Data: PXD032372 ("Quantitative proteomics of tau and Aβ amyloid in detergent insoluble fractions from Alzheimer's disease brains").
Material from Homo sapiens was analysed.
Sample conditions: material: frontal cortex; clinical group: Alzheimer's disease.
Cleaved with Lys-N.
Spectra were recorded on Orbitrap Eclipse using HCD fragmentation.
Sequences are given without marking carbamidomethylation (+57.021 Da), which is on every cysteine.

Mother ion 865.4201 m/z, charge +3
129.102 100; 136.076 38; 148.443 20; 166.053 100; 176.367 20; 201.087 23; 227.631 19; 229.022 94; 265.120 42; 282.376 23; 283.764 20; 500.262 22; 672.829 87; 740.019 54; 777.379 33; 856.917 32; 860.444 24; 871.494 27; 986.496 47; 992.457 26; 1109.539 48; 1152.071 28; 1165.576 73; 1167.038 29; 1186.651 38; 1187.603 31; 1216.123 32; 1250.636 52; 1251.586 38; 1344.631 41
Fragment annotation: 166.053 (y1+) | 265.120 (y2+) | 1250.636 (y10+) | 1152.071 (y19++) | 500.262 (b8++) | 1344.631 (b11+) | 672.829 (b11++) | 1165.576 (b19++) | 136.076 (immonium Y)
Best candidate: KYQLSIHETEDPNDNRYLLVM(+15.99), very likely
PTMs: oxidation on M21
Calculated mass: 2593.2483 Da
Precursor error: -3.8 ppm
Intensity explained: 38%
Backbone bonds with an ion: 5 of 20
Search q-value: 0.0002
Protein match: Sodium/potassium-transporting ATPase subunit alpha-3 (ATP1A3, P13637)
Species: Homo sapiens
Observed mass: 2593.238 Da